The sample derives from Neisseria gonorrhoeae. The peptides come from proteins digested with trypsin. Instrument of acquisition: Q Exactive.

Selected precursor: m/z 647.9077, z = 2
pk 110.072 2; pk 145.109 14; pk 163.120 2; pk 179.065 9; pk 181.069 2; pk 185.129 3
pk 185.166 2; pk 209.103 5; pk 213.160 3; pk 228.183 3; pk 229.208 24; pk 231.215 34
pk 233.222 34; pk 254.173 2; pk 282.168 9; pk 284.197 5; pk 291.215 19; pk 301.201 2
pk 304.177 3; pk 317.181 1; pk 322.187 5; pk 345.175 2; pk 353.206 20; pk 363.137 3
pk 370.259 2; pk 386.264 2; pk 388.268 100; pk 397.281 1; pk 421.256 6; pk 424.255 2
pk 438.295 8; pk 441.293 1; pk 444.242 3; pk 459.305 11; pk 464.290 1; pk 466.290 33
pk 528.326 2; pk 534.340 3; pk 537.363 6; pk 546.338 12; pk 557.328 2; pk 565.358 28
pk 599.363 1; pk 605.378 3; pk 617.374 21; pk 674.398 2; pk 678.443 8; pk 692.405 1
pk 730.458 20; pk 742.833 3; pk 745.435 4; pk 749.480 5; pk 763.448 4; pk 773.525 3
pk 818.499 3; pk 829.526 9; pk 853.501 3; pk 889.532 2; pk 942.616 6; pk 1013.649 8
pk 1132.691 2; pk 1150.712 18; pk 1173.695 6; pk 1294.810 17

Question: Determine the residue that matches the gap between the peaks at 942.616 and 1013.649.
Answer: They sit 71.033 apart, and that matches alanine (A) (residue mass 71.037).

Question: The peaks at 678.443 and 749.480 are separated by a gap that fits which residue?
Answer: The spacing of 71.037 matches alanine (A), whose residue mass is 71.037.

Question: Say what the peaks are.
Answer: immonium H at 110.072; cleaved tag at 145.109; int(AL) at 185.129; int(LV-CO) at 185.166; int(LV) at 213.160; a1 at 254.173; b1 at 282.168; int(ALV) at 284.197; y1 at 291.215; b2 at 353.206; y2-H2O at 370.259; y2 at 388.268; int(ALVI) at 397.281; a3 at 438.295; y3-H2O at 441.293; y3 at 459.305; b3 at 466.290; y4-H2O at 528.326; a4 at 537.363; y4 at 546.338; b4 at 565.358; y5-H2O at 599.363; y5 at 617.374; b5 at 678.443; y6 at 730.458; b6 at 749.480; b7-H2O at 818.499; y7 at 829.526; b8-H2O at 889.532; y8 at 942.616; y9 at 1013.649; parent at 1294.810

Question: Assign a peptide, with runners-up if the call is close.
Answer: {"[+144.1021]-HALVIASAPK[+144.1021]": 0.99}

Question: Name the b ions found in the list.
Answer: b1, b2, b3, b4, b5 and b6.

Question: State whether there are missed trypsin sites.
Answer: No, none.

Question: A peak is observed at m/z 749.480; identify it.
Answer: Assignment for m/z 749.480: b6, i.e. the first 6 residues (HALVIA), charge 1+.

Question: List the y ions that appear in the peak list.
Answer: y1, y2, y3, y4, y5, y6, y7, y8 and y9.